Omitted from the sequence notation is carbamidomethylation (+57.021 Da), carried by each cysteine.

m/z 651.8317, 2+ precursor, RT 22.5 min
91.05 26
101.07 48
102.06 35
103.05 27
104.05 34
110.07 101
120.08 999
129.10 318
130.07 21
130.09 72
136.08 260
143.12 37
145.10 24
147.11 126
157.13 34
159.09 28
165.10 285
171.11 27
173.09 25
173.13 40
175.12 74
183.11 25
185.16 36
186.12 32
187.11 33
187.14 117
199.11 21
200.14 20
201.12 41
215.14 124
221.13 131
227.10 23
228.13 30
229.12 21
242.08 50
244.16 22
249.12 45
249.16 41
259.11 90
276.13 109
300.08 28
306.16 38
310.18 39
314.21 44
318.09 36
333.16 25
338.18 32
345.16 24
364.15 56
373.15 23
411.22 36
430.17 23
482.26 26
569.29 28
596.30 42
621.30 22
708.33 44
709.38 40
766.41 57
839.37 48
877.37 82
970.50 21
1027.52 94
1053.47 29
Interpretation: FQGGFGLNATYK 0.50; or FQGGFGINATYK 0.50
I/L variants: identical fragment masses.
Precursor neutral mass: 1301.649 Da
Fragment annotation (top candidate): 101.07: imm(Q), 120.08: imm(F), 129.10: y_1-18, 130.09: y_1-17, 136.08: imm(Y), 143.12: int GL-28, 145.10: int AT-28, 147.11: y_1, 171.11: int GL, 173.09: int AT, 200.14: int LN-28, 228.13: int LN, 259.11: b_2-17, 276.13: b_2, 310.18: y_2, 333.16: b_3, 373.15: b_4-17, 411.22: y_3, 482.26: y_4, 569.29: y_11-18^2+, 596.30: y_5, 766.41: y_7, 970.50: y_9, 1027.52: y_10

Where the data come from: The digestion used trypsin. Recorded with HCD fragmentation (instrument: Q Exactive).